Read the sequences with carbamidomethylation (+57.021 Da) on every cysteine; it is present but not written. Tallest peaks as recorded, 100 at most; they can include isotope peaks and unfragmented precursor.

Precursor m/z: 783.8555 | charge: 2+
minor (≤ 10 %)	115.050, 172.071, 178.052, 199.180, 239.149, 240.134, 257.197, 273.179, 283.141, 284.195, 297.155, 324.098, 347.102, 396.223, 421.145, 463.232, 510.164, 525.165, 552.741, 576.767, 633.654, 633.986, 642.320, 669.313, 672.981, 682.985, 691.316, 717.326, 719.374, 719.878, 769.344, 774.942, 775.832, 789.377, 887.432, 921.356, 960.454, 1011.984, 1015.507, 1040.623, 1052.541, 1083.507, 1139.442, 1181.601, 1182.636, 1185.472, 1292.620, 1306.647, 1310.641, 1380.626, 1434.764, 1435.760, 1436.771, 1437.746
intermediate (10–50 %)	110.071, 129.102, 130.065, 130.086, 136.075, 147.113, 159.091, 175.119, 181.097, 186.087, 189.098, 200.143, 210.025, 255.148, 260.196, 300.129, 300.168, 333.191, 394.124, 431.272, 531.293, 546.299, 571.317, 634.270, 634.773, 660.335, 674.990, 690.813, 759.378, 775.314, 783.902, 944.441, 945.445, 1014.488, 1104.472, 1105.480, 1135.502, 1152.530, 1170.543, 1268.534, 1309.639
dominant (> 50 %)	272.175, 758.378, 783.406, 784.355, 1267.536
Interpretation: WLYCGEPDDRQK (0.99)
Elemental formula: C68H99N19O22S; Intensity explained: 42%; Bond coverage: 8 of 11; Protein: DNA-directed RNA polymerase I subunit RPA49 (Polr1e, Q8K202); Taxon: Mus musculus; Residues the ladder does not order: G5-E6, P7-D8, R10-Q11
Assigned peaks: 129.102 y1-H2O; 130.086 y1-NH3; 136.075 imm Y; 147.113 y1; 159.091 imm W; 272.175 a2; 273.179 a2 M+1; 300.168 b2; 324.098 int YC; 347.102 int CGE; 431.272 y3; 463.232 b3; 510.164 int YCGE; 546.299 y4; 552.741 y9++; 634.270 y10++; 634.773 y10++ M+1; 690.813 y11++; 691.316 y11++ M+1; 758.378 y6; 759.378 y6 M+1; 944.441 y8; 945.445 y8 M+1; 1104.472 y9; 1105.480 y9 M+1; 1267.536 y10; 1268.534 y10 M+1; 1380.626 y11

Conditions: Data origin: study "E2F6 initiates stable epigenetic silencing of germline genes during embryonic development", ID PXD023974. Species: Mus musculus. What were the spectra measured on? Q Exactive Plus.